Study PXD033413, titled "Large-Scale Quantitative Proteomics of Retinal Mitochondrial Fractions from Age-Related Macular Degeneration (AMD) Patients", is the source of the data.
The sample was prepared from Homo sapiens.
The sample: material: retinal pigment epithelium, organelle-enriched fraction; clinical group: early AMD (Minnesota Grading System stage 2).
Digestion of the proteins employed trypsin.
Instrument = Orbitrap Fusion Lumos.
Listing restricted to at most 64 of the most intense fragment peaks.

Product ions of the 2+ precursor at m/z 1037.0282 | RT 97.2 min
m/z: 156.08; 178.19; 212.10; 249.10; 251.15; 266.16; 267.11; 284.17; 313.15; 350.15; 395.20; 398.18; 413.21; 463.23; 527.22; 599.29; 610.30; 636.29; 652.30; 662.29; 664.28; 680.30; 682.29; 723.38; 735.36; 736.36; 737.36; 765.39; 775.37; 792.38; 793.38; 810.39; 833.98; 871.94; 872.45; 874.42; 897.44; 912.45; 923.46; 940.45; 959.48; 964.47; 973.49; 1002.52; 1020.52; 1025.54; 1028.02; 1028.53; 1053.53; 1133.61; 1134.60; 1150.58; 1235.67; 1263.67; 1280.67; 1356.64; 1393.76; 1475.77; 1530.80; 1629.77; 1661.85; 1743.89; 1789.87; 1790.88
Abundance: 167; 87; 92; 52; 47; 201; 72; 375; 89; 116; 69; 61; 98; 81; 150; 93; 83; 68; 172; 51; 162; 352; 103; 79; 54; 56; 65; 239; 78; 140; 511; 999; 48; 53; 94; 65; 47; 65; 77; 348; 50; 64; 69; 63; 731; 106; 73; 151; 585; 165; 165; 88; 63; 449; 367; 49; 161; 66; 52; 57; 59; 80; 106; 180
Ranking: no peptide assigned
Neutral mass: 2072.042 Da